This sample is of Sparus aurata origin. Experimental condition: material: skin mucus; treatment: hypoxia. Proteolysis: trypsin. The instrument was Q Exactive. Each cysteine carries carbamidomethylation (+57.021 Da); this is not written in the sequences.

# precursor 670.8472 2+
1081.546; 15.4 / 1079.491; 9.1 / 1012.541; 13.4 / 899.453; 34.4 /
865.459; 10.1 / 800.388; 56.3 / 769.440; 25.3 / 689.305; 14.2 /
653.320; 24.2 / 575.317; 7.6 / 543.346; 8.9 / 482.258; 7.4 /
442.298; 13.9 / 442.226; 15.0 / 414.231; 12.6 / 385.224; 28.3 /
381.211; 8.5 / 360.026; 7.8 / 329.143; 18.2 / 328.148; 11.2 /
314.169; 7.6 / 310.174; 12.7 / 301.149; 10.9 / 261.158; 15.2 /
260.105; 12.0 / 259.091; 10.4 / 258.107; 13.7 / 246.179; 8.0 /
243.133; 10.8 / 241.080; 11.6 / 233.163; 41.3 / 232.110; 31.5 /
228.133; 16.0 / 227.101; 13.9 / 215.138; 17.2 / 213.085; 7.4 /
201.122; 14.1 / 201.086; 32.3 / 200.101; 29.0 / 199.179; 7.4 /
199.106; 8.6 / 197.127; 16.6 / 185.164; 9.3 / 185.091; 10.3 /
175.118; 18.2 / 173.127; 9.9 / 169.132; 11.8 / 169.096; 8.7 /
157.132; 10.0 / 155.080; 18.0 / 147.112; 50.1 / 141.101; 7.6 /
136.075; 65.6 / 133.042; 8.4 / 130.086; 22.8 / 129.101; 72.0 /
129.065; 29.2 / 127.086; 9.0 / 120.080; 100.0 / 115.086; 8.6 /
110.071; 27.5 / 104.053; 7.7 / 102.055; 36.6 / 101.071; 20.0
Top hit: AGAELVFGNTAYK, 99%
Modifications: none
Elemental formula: C61H93N15O19
Calculated monoisotopic mass: 1339.6772 Da
Explained intensity: 58%
Cleavages seen: 10 of 12
Source protein: Extended synaptotagmin 1 (ESYT1, A0A671Y6R8)
Protein positions: 1165-1177
Protein's organism: Sparus aurata
Measured neutral mass: 1339.680 Da
Fragment matches: immonium F (120.080), y1-H2O (129.101), immonium Y (136.075), y7 (800.388), y1 (147.112), immonium E (102.055), y8 (899.453), int AE (201.086), b2 (129.065), b3 (200.101), y6 (653.320), y1-NH3 (130.086), a2 (101.071), b4 (329.143), int EL-CO (215.138), b5 (442.226), int GAE (258.107), y9 (1012.541), y2 (310.174), a5 (414.231), a4 (301.149), int EL (243.133), y3 (381.211), int AEL (314.169), y4 (482.258)